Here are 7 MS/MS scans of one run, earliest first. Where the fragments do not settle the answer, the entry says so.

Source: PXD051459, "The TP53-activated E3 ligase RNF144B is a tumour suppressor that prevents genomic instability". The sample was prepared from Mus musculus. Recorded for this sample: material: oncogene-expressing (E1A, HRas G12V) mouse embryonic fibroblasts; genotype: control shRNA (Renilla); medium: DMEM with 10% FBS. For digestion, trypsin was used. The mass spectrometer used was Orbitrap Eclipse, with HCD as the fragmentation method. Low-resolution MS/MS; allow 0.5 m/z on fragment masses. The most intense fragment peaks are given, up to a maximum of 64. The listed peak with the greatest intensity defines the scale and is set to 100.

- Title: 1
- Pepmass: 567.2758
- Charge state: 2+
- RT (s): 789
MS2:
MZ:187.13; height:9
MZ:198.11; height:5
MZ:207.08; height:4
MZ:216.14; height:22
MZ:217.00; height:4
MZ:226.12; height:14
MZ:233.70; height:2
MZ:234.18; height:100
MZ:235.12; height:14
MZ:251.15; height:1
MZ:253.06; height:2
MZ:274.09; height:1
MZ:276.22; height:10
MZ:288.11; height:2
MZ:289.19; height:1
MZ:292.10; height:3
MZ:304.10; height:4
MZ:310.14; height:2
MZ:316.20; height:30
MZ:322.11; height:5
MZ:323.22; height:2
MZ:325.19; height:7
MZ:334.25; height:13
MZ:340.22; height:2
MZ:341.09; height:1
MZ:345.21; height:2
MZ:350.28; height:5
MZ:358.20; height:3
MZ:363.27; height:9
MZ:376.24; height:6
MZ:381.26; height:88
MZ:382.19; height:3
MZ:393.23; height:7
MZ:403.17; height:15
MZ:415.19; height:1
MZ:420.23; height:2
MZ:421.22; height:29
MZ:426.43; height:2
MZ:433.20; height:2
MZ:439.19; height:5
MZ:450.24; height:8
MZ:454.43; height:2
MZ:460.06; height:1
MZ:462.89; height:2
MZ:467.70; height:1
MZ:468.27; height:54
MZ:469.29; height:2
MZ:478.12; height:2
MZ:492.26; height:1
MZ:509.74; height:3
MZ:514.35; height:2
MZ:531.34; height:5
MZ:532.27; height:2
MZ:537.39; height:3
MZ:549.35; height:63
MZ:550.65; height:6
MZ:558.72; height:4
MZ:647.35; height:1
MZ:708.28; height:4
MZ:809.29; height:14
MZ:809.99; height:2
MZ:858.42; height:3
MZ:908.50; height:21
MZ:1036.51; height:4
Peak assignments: {"276.22": "y2", "708.28": "y6", "809.29": "y7", "908.50": "y8", "1036.51": "y9", "226.12": "b2", "325.19": "b3", "858.42": "b8", "198.11": "a2"}
Top candidate: PQVTSETDTR [more likely than not, 80%]

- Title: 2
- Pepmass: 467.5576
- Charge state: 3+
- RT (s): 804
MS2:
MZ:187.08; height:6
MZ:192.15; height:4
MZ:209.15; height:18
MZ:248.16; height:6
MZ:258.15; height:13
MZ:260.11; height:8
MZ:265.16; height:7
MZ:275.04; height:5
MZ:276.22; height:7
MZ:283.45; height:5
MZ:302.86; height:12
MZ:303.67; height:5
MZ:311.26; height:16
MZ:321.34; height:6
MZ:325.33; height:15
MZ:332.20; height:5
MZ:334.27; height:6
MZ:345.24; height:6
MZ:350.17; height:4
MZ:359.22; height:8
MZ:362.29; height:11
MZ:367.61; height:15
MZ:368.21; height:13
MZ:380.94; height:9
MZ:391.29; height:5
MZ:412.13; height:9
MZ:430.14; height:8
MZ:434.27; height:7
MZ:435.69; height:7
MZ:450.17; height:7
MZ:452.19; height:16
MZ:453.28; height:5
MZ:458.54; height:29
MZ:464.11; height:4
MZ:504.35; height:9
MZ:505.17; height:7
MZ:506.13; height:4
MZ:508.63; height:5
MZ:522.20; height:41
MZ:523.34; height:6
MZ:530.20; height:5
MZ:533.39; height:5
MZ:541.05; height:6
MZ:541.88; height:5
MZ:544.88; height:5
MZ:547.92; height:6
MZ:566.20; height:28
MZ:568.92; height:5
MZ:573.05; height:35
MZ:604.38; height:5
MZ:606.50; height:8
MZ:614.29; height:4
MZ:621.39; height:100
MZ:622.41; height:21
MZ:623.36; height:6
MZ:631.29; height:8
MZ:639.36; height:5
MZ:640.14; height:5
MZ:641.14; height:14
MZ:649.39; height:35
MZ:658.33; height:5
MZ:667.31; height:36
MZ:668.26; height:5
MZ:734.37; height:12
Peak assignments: {"362.29": "y3", "522.20": "y4", "621.39": "y5", "311.26": "y5^2", "734.37": "y6", "367.61": "y6^2", "209.15": "b2", "452.19": "b5", "566.20": "b6", "667.31": "b7", "325.33": "b7-H2O^2", "453.28": "b5 13C", "523.34": "y4 13C", "622.41": "y5 13C", "668.26": "b7 13C"}
Top candidate: AHGDANTIVC[Carbamidomethyl]NTK [almost certain, 99%]
Mods: carbamidomethylation on C10; Chemical formula: C56H93N19O21S; Bond coverage: 7 of 12; Source protein: Galectin-1 (Lgals1, P16045)

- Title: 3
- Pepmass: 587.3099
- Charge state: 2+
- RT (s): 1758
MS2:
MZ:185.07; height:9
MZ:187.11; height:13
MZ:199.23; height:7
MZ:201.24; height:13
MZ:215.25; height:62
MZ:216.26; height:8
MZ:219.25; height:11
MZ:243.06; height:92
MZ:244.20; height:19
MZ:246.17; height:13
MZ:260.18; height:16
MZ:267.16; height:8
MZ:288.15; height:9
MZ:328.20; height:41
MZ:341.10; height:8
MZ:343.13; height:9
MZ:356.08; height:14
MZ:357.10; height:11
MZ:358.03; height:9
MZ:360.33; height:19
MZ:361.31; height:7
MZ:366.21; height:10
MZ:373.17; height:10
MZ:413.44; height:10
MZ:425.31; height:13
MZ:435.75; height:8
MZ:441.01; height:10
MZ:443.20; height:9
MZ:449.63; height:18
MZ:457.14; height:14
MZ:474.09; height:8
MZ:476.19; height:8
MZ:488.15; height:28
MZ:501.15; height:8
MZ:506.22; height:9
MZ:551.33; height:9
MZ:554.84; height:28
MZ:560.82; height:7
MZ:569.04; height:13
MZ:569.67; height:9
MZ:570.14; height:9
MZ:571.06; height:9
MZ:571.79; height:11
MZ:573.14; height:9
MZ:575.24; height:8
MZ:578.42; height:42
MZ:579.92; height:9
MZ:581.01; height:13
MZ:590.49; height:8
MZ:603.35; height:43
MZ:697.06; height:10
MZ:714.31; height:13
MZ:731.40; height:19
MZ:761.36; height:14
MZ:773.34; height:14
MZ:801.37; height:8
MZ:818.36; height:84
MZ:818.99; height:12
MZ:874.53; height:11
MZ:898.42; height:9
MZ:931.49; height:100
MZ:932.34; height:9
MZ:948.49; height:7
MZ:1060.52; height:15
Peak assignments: {"246.17": "y2", "360.33": "y3", "488.15": "y4", "603.35": "y5", "731.40": "y6", "366.21": "y6^2", "818.36": "y7", "931.49": "y8", "1060.52": "y9", "243.06": "b2", "356.08": "b3", "443.20": "b4", "714.31": "y6-NH3", "801.37": "y7-NH3", "425.31": "b4-H2O", "215.25": "a2", "328.20": "a3", "578.42": "precursor-H2O^2", "932.34": "y8 13C"}
Top candidate: LELSQN[Deamidated]QNVK [highly likely, 85%]; else LELSQNQN[Deamidated]VK [less likely, 10%]
The fragments leave the site open.
Mods: deamidation on N6; Chemical formula: C49H84N14O19; Bond coverage: 8 of 9; Source protein: Transferrin receptor protein 1 (Tfrc, Q62351)

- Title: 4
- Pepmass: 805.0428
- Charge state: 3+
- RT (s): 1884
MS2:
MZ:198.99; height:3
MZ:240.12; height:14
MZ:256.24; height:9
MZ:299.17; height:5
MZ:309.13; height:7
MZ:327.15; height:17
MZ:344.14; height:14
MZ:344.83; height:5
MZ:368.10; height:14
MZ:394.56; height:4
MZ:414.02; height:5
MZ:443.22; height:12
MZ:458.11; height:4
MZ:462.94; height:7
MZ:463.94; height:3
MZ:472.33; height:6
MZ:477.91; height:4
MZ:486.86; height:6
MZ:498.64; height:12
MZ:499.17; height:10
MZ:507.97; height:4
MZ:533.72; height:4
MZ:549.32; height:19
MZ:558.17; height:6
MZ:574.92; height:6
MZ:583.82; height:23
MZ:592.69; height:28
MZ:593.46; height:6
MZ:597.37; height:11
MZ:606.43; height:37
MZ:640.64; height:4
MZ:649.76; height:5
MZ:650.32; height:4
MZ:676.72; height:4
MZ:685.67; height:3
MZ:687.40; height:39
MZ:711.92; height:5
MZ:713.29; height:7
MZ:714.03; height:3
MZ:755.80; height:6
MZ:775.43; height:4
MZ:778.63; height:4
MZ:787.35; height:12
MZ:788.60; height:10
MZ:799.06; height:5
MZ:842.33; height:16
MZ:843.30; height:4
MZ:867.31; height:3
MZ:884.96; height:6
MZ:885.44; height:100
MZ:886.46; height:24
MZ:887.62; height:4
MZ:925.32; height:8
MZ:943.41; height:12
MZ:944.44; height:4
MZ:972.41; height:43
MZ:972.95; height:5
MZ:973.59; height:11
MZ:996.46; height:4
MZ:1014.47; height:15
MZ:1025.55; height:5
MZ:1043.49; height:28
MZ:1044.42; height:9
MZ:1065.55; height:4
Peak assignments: {"687.40": "y6", "344.14": "y6^2", "885.44": "y8", "443.22": "y8^2", "972.41": "y9", "486.86": "y9^2", "1043.49": "y10", "606.43": "y12^2", "649.76": "y13^2", "240.12": "b3", "368.10": "b4", "713.29": "b7", "842.33": "b8", "943.41": "b9", "1014.47": "b10", "1025.55": "y10-H2O", "597.37": "y12-H2O^2", "925.32": "b9-H2O", "996.46": "b10-H2O", "592.69": "b12-H2O^2", "755.80": "b16-H2O^2", "843.30": "b8 13C", "886.46": "y8 13C", "944.44": "b9 13C", "1044.42": "y10 13C"}
Top candidate: PAAQSEEETATSPAASPTPQSAER [almost certain, 99%]
Mods: none; Chemical formula: C98H157N29O42; Bond coverage: 12 of 23; Source protein: Eukaryotic translation initiation factor 3 subunit B (Eif3b, Q8JZQ9)

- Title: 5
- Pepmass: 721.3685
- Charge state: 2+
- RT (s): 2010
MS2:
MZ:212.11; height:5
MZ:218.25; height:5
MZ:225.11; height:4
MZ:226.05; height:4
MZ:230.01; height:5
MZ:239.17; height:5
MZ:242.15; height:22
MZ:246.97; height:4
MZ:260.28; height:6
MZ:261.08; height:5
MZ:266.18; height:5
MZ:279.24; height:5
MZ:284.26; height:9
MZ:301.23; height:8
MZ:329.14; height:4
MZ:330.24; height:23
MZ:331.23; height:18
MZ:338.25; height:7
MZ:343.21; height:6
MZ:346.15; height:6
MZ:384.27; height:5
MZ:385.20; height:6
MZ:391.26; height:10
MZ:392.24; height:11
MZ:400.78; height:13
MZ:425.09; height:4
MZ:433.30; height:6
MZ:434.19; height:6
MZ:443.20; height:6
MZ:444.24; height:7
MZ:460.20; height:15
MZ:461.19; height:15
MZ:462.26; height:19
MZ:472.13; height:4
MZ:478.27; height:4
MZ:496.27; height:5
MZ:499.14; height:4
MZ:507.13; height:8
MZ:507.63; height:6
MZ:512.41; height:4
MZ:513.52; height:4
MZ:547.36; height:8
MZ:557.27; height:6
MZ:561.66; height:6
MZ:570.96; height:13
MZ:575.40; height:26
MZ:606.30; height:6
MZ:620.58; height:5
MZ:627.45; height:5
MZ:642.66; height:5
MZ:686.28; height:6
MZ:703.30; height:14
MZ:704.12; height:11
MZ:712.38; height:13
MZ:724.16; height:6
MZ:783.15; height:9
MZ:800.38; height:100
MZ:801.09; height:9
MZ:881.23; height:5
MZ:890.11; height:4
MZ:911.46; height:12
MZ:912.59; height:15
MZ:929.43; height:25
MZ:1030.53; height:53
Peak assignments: {"218.25": "y2", "346.15": "y3", "461.19": "y4", "575.40": "y5", "703.30": "y6", "800.38": "y7", "400.78": "y7^2", "929.43": "y8", "1030.53": "y9", "284.26": "b3", "329.14": "y3-NH3", "443.20": "y4-H2O", "444.24": "y4-NH3", "557.27": "y5-H2O", "686.28": "y6-NH3", "911.46": "y8-H2O", "570.96": "y10-H2O^2", "266.18": "b3-H2O", "496.27": "b5-NH3", "384.27": "a4", "712.38": "precursor-H2O^2"}
Top candidate: GLLQTEPQNN[Deamidated]QAK [about even, 50%]; else GLLQTEPQN[Deamidated]NQAK [about even, 45%]
The fragments leave the site open.
Source protein: Mitochondrial fission 1 protein (Fis1, Q9CQ92)

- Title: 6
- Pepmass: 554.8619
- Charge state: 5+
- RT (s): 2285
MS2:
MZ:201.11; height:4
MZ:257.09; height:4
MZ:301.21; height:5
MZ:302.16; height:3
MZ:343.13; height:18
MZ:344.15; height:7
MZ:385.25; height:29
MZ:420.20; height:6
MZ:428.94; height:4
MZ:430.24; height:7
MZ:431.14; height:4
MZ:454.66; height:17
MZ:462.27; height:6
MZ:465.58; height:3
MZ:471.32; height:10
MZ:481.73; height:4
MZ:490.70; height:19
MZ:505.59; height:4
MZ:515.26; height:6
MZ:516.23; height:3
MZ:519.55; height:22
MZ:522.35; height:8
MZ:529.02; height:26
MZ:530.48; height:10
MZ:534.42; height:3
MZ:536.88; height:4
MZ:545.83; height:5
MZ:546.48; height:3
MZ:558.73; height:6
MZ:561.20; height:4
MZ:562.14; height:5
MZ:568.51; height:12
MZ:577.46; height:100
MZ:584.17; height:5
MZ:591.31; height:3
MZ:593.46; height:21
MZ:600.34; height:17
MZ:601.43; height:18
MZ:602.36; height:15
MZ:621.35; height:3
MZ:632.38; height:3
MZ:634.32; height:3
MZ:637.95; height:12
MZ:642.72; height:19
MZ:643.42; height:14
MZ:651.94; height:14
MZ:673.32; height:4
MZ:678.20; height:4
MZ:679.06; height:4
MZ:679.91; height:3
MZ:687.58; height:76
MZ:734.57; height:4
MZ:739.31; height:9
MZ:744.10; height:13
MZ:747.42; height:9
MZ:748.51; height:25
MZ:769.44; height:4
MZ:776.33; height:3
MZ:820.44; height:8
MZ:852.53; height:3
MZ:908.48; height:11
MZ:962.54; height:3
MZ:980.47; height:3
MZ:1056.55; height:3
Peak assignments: {"420.20": "y4", "632.38": "y6", "769.44": "y7", "385.25": "y7^2", "471.32": "y9^2", "1056.55": "y10", "529.02": "y10^2", "577.46": "y11^2", "651.94": "b12^2", "687.58": "b13^2", "744.10": "b14^2", "642.72": "y12^2 or b12-H2O^2"}
Top candidate: TMHGHDHNVSSVAIMPN[Deamidated]GDHIVSASR [about even, 40%]

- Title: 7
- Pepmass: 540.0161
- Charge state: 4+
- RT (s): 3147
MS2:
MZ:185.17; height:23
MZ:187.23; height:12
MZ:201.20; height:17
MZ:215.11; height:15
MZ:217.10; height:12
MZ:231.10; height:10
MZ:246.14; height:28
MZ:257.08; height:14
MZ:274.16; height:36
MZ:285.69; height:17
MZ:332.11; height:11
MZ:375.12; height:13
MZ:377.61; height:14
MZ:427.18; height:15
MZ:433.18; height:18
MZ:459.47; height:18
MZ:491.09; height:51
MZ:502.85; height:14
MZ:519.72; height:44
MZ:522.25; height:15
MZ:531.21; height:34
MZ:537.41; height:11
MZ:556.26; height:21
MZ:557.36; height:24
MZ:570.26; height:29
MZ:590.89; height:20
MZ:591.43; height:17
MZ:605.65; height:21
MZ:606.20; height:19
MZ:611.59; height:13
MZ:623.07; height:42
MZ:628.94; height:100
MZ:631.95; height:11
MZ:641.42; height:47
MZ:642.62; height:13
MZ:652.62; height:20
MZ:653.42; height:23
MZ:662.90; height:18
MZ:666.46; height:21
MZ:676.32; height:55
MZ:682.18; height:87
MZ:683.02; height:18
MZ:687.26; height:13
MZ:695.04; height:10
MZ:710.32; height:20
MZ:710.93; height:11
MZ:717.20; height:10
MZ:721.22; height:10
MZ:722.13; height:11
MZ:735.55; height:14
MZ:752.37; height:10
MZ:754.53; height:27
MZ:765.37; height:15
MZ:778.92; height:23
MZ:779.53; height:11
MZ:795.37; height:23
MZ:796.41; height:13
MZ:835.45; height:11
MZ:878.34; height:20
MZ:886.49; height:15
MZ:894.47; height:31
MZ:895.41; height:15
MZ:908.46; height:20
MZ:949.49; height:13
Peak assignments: {"332.11": "y3", "433.18": "y4", "570.26": "y5", "641.42": "y6", "754.53": "y7", "459.47": "y8^2", "502.85": "y9^2", "531.21": "y10^2", "778.92": "y14^2", "519.72": "y14^3", "628.94": "y17^3", "682.18": "y18^3", "274.16": "b2", "949.49": "b8-H2O", "246.14": "a2", "835.45": "y15^2 or b7-H2O", "642.62": "y6 13C"}
Top candidate: LC[Carbamidomethyl]LTLHN[Deamidated]NEGSYLAHTQGK [more likely than not, 65%]; else LC[Carbamidomethyl]LTLHNN[Deamidated]EGSYLAHTQGK [less likely, 30%]
The fragments leave the site open.
Source protein: Splicing factor 3A subunit 2 (Sf3a2, Q62203)